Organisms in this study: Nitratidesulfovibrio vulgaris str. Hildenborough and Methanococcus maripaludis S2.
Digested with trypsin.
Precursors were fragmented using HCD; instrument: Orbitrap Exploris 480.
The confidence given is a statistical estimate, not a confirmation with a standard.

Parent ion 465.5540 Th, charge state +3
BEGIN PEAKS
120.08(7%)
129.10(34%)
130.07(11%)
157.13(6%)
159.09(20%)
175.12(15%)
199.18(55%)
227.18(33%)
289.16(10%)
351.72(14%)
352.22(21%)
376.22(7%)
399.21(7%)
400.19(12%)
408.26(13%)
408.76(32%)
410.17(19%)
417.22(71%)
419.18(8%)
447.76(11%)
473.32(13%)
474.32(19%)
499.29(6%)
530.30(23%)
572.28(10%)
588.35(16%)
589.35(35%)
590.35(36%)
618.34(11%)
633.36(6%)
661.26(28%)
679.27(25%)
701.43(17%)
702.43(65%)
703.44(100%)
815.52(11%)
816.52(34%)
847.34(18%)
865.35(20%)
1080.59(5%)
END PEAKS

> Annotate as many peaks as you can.
175.12 -> y1+ +R; 289.16 -> y2+ +N; 417.22 -> y3+ +Q; 530.30 -> y4+ +I; 679.27 -> b5+; 865.35 -> b6+ +W; 399.21 -> y3-H2O+; 400.19 -> y3-NH3+; 661.26 -> b5-H2O+; 847.34 -> b6-H2O+; 159.09 -> immonium W

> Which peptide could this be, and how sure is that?
EYRDDWIQNR, probability 0.99

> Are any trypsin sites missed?
The missed-cleavage count is 1, with no cut after R3.

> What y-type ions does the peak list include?
y1, y2, y3 and y4.

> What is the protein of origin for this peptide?
Tungsten containing formylmethanofuran dehydrogenase, subunit A (fwdA, Q6LXU8, Methanococcus maripaludis), residues 405 to 414.

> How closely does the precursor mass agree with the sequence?
Calc. m/z 465.5531, error +1.9 ppm.